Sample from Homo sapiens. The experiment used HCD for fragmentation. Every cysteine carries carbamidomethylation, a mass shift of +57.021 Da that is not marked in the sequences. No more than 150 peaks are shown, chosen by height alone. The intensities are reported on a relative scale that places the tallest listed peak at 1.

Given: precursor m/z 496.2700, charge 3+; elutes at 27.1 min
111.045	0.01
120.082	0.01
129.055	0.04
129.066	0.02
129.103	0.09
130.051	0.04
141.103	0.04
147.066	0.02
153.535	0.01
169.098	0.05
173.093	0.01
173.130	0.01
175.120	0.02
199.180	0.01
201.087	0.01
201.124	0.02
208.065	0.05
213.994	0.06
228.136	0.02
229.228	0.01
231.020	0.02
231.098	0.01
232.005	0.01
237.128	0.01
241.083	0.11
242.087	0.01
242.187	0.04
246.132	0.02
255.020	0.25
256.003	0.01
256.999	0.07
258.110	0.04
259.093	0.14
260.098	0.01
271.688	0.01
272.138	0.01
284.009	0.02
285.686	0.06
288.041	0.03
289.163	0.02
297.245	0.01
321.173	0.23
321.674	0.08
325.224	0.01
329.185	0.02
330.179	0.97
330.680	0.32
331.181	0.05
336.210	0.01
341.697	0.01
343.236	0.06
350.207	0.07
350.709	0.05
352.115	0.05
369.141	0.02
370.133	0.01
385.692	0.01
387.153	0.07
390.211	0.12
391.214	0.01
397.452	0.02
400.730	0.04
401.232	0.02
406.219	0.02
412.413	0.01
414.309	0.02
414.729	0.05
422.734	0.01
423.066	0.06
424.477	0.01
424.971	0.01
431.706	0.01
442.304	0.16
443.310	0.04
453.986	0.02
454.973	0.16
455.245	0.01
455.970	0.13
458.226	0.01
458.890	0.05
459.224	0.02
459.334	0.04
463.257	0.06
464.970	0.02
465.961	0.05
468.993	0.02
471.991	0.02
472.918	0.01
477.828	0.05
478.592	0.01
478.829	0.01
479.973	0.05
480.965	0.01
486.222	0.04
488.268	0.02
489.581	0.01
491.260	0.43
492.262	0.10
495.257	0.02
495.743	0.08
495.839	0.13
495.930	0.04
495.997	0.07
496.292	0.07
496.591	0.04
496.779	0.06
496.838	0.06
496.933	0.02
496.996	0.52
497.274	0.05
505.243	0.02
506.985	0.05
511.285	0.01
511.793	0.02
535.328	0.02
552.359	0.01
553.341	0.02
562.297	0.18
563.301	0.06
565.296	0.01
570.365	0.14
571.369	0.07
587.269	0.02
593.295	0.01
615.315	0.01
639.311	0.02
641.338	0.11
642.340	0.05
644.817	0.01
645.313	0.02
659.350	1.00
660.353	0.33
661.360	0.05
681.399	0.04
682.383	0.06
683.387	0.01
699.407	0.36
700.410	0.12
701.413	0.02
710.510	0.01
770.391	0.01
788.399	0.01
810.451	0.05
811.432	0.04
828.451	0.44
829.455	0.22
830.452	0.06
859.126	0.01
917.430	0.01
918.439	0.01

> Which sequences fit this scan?
KLTVQEEPATTNR - firm

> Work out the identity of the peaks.
y1 175.120
y2 289.163
y3 390.211
y4 491.260
y4²⁺ 246.132
y5 562.297
y6 659.350
y6²⁺ 330.179
y7 788.399
y8 917.430
b2 242.187
b3 343.236
b4 442.304
b5 570.365
b5²⁺ 285.686
b6 699.407
b6²⁺ 350.207
b7 828.451
b7²⁺ 414.729
b8²⁺ 463.257
y2-NH3 272.138
y4-H2O²⁺ 237.128
y6-H2O 641.338
y6-H2O²⁺ 321.173
y7-H2O²⁺ 385.692
b3-H2O 325.224
b5-H2O 552.359
b5-NH3 553.341
b6-H2O 681.399
b6-NH3 682.383
b6-NH3²⁺ 341.697
b7-NH3²⁺ 406.219
a4 414.309
internal-PA-CO 141.103
internal-PA 169.098
internal-AT 173.093
internal-TV-CO 173.130
internal-TV 201.124
internal-VQ 228.136
internal-EE-CO 231.098
internal-EE-H2O 241.083
internal-QE 258.110
internal-EE 259.093
internal-TVQ 329.185
internal-QEE-H2O 369.141
internal-QEE 387.153
internal-TVQE 458.226
internal-VQEE 486.222
internal-EE-H2O+i 242.087
internal-EE+i 260.098
y6-H2O²⁺+i 321.674
y6²⁺+i 330.680
y6²⁺+2i 331.181
b6²⁺+i 350.709
y3+i 391.214
b4+i 443.310
y4+i 492.262
y5+i 563.301
b5+i 571.369
y6-H2O+i 642.340
y6+i 660.353
y6+2i 661.360
b6-NH3+i 683.387
b6+i 700.410
b6+2i 701.413
b7+i 829.455
b7+2i 830.452
y8+i 918.439

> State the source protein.
Glutathione S-transferase C-terminal domain-containing protein (GSTCD, Q8NEC7), residues 245 to 257.

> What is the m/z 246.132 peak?
That's y4²⁺ at m/z 246.132, in other words the last 4 residues (TTNR), charge 2+.

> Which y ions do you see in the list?
y1, y2, y3, y4, y5, y6, y7 and y8.